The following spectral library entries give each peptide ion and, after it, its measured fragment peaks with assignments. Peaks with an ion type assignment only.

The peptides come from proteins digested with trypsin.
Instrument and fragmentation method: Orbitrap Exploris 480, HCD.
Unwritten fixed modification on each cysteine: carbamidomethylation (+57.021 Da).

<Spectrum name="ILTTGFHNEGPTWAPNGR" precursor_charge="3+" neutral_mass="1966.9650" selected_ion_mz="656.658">
<mass>110.071 120.081 159.092 175.120 199.180 227.175 443.236 514.272 700.348 862.900 871.406 898.451 927.945 955.473 1198.569</mass>
<h>164 381 305 224 1000 500 725 421 289 196 745 185 194 286 202</h>
<annotation>"imm(H)" "imm(F)" "imm(W)" "y(1)+" "a(2)+" "b(2)+" "y(4)+" "y(5)+" "y(6)+" "y(16)-NH3++" "y(16)++" "y(8)+" "y(17)++" "y(9)+" "y(11)+"</annotation>
</Spectrum>
Probability correct: 99%

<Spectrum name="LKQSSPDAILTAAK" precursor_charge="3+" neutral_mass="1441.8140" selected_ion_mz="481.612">
<mass>101.071 129.102 130.086 143.081 147.113 157.133 185.129 187.144 201.123 213.086 215.139 218.150 242.186 244.130 284.123 289.186 378.696 390.234 450.260 485.309 503.318 544.309 616.403 687.444 756.388 802.466 809.418 827.426 899.519 940.507</mass>
<h>111 715 142 91 407 153 74 143 77 210 69 208 94 78 104 224 82 539 247 72 1000 155 318 234 182 177 82 458 89 117</h>
<annotation>"imm(Q)" "y(1)-H2O+" "y(1)-NH3+" "internal-AA" "y(1)+" "internal-AI-CO" "internal-AI" "internal-LT-CO" "y(2)-NH3+" "internal-PD" "internal-LT" "y(2)+" "b(2)+" "internal-TAA" "internal-PDA" "y(3)+" "b(7)++" "y(4)+" "y(9)++" "y(5)-H2O+" "y(5)+" "b(5)+" "y(6)+" "y(7)+" "b(7)+" "y(8)+" "b(8)-H2O+" "b(8)+" "y(9)+" "b(9)+"</annotation>
</Spectrum>
Probability correct: 99%

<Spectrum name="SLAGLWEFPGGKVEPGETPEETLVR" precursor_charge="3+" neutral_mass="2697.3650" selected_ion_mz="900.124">
<mass>120.081 157.134 159.091 173.128 175.120 185.129 201.123 242.149 245.130 272.163 311.173 316.129 329.183 340.198 414.273 424.256 442.268 568.308 610.338 614.317 628.347 739.375 757.390 843.459 897.968 904.462 944.497 971.507 1027.522 1036.029 1129.066 1214.124 1227.620 1356.665 1455.733 1471.786</mass>
<h>309 130 205 505 203 474 441 102 105 151 257 116 414 260 356 194 288 341 131 200 134 99 141 577 866 128 260 428 113 344 510 107 1000 239 168 127</h>
<annotation>"imm(F)" "internal-LA-CO" "imm(W)" "a(2)+" "y(1)+" "internal-LA" "b(2)+" "internal-LAG" "internal-FP" "b(3)+" "b(4)-H2O+" "internal-WE" "b(4)+" "internal-PGGK" "a(5)+" "b(5)-H2O+" "b(5)+" "internal-PGGKVE" "b(6)-H2O+" "y(11)++" "b(6)+" "b(7)-H2O+" "b(7)+" "y(7)+" "y(17)++" "b(8)+" "y(8)+" "y(18)++" "y(19)-NH3++" "y(19)++" "y(20)++" "y(22)++" "y(11)+" "y(12)+" "y(13)+" "b(14)+"</annotation>
</Spectrum>
Probability correct: 99%